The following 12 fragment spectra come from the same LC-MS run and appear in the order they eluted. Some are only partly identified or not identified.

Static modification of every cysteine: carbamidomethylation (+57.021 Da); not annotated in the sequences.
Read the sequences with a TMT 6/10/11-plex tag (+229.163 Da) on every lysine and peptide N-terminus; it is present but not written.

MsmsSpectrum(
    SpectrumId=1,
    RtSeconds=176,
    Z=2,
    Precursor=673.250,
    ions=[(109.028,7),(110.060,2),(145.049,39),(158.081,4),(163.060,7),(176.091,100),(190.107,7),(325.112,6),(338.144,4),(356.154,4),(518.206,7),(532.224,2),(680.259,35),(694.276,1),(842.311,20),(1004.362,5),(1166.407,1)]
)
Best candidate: no confident match

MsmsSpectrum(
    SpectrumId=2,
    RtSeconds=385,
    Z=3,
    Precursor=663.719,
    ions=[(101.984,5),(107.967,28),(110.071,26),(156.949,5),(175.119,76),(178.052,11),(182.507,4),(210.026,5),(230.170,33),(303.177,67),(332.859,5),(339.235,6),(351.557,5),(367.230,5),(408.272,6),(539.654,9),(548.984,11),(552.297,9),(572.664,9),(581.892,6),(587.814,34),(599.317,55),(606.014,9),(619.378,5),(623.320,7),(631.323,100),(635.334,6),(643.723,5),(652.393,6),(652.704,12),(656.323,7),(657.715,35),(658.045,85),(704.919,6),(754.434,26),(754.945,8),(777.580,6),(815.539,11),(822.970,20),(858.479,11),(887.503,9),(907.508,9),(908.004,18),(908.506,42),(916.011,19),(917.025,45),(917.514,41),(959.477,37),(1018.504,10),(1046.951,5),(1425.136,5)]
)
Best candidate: IKDRHEQAAHAVR [70%]
Fragment annotation:
175.119 → y1
1018.504 → y9
587.814 → y10++
815.539 → b3
408.272 → b3++
619.378 → b6++
754.434 → b9++
822.970 → b10++
858.479 → b11++
657.715 → prec-H2O+++
658.045 → prec-NH3+++
110.071 → imm(H)
230.170 → intact tag

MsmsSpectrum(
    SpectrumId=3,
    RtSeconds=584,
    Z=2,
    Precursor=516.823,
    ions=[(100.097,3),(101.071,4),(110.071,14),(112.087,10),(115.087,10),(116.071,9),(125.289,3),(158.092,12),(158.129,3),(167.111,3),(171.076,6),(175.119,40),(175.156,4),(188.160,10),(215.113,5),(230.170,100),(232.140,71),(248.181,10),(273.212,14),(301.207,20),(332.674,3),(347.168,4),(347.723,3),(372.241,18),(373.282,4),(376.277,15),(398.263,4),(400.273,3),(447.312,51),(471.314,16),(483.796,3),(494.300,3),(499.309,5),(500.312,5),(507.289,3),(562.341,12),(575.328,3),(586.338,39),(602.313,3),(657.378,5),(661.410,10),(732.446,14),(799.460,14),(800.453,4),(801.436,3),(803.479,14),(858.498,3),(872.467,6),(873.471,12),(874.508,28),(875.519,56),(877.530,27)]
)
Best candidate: no confident match

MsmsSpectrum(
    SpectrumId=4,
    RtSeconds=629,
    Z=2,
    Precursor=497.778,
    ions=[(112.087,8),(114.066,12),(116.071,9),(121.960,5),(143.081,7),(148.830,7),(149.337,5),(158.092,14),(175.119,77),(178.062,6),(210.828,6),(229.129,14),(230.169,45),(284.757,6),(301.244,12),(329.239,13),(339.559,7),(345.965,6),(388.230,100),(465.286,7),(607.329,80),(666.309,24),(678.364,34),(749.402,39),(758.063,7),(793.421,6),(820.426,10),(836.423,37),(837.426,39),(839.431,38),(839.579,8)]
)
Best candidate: VYDAAAR [85%]
Modifications: only the fixed ones
Matched intensity: 64%
Fragment annotation:
175.119 → y1
388.230 → y4
329.239 → b1
607.329 → b3
678.364 → b4
749.402 → b5
158.092 → y1-NH3
229.129 → y2-NH3
301.244 → a1
143.081 → int(AA)
112.087 → imm(R-NH3)
230.169 → intact tag

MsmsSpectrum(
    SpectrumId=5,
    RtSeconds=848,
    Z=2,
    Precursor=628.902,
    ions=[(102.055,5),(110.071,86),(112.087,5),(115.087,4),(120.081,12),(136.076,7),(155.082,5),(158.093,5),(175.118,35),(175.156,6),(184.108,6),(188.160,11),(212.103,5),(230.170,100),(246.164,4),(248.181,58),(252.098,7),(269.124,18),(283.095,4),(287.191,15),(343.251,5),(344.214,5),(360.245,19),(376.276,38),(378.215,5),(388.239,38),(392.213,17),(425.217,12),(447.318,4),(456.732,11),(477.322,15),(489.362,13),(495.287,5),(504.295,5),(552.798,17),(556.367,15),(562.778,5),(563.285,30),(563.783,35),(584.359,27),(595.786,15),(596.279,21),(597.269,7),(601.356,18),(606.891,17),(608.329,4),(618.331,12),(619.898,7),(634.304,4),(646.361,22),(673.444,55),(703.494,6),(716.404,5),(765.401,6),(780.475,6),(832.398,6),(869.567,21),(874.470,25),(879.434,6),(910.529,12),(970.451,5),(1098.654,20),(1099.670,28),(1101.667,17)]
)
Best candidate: GTPVPVTK [60%]
Fragment annotation:
376.276 → y1
477.322 → y2
673.444 → y4
869.567 → y6
287.191 → b1
388.239 → b2
584.359 → b4
780.475 → b6
360.245 → a2
556.367 → a4
619.898 → prec-H2O++
230.170 → intact tag

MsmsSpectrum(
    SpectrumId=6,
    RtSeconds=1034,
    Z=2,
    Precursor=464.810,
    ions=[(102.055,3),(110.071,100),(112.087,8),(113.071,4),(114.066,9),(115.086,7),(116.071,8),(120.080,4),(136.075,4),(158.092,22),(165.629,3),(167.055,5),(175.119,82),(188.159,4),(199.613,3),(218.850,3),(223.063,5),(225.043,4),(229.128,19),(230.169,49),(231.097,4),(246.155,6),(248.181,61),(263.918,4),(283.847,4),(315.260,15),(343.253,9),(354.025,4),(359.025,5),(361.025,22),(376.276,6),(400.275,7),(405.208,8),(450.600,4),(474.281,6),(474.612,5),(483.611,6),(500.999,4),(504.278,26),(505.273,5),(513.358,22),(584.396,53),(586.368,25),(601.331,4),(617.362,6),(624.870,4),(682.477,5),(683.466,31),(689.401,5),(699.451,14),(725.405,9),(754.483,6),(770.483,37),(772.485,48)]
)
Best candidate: IGLAVAR [80%]
Fragment annotation:
175.119 → y1
246.155 → y2
586.368 → y6
343.253 → b1
400.275 → b2
513.358 → b3
584.396 → b4
683.466 → b5
158.092 → y1-NH3
229.128 → y2-NH3
315.260 → a1
112.087 → imm(R-NH3)
230.169 → intact tag

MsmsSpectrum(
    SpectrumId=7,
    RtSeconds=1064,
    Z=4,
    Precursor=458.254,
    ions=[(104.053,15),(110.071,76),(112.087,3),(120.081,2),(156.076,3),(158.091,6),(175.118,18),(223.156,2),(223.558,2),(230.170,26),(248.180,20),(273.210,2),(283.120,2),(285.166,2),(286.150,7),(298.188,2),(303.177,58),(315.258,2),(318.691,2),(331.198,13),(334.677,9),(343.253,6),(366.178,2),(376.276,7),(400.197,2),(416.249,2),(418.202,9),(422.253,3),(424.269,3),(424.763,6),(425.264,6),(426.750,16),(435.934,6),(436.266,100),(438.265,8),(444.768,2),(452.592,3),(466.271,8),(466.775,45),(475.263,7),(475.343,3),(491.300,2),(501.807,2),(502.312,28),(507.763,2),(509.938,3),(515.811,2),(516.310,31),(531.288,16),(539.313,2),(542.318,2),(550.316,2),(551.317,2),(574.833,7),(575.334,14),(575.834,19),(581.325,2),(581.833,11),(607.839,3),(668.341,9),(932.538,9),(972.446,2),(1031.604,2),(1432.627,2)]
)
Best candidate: not identified

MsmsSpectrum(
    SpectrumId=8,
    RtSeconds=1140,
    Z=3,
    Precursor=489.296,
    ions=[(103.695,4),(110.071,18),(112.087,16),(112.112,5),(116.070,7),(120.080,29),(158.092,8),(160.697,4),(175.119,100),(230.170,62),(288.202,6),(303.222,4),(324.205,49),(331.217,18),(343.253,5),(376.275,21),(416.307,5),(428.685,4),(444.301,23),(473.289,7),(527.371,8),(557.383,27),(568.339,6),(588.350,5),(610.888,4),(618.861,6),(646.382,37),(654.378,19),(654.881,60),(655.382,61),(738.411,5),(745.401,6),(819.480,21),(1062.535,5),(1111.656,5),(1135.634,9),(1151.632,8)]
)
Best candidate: TILFDKDR [75%]
Fragment annotation:
175.119 → y1
324.205 → y3++
568.339 → y7++
331.217 → b1
444.301 → b2
557.383 → b3
819.480 → b5
646.382 → b7++
158.092 → y1-NH3
745.401 → y4-NH3
303.222 → a1
416.307 → a2
473.289 → int(DK)
112.087 → imm(R-NH3)
120.080 → imm(F)
230.170 → intact tag

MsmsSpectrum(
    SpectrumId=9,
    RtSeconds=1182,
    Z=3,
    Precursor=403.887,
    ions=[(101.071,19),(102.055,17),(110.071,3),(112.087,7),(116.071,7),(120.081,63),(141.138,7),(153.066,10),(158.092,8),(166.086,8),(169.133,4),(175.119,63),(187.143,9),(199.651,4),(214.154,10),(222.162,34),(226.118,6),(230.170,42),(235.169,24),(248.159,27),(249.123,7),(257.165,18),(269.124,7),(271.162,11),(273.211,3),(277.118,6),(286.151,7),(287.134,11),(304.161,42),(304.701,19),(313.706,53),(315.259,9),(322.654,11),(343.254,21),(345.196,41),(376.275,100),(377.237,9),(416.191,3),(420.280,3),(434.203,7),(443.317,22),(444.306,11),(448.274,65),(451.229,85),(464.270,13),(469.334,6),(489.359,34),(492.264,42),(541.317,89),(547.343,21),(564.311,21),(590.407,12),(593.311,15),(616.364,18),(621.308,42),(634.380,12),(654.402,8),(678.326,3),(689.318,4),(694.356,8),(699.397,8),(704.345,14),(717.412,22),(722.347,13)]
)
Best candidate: no peptide assigned

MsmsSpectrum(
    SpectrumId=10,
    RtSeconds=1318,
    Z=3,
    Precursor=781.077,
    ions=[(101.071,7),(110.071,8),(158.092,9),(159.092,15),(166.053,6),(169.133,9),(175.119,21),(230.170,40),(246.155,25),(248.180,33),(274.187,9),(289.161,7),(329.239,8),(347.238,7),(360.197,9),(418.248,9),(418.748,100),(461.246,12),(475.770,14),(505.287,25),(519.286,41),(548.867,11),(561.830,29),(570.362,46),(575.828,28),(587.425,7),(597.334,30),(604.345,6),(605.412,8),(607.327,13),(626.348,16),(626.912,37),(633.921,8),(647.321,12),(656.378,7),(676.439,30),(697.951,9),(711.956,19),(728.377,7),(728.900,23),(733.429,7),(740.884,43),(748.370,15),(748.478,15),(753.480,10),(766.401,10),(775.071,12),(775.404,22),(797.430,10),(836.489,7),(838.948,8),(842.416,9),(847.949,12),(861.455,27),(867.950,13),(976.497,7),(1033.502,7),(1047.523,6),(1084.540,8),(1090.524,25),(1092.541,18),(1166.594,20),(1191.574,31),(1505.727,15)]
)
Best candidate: unidentified

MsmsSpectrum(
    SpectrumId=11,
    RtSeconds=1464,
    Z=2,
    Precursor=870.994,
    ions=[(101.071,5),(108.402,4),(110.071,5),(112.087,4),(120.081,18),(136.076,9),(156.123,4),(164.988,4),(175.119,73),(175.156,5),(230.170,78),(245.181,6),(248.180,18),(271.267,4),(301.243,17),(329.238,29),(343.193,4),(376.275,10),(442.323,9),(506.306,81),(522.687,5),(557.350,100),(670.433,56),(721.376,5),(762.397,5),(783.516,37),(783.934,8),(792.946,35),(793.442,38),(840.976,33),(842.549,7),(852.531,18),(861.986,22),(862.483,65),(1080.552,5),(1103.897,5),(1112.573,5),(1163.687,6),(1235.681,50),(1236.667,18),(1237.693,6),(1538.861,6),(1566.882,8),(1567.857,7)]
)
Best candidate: no reliable match

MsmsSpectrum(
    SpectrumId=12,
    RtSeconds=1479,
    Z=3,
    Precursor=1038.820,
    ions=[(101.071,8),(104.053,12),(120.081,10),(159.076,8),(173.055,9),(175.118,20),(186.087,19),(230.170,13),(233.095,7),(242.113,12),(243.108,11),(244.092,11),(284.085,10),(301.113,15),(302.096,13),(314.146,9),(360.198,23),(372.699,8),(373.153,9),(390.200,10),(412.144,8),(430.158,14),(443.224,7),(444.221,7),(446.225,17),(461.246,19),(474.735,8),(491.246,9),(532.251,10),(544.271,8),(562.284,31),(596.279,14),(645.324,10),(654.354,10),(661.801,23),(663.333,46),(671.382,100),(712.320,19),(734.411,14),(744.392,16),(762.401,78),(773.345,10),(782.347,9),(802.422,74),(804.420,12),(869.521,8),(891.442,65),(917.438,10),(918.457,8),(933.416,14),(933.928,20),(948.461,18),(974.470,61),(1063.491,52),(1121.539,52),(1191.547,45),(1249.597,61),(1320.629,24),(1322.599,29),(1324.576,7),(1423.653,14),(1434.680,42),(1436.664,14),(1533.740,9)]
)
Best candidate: no peptide assigned

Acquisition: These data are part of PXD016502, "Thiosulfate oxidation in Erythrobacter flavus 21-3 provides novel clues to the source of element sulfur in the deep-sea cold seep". The biological material was derived from Qipengyuania flava. The study asks how the cold-seep bacterium Erythrobacter flavus 21-3, which lacks the Sox complex, oxidises thiosulfate and makes zero-valent sulfur. TMT proteomics compared cells grown in 2216E medium with or without 40 mM thiosulfate, harvested at 18 h and 36 h, in three biological replicates. Candidate genes were then tested with knockout mutants. Conditions of this sample: strain: 21-3; genome: CP032228; material: cells; genotype: wild type; medium: 2216E marine broth in artificial seawater. The digesting enzyme was trypsin. Setup: Q Exactive Plus, HCD.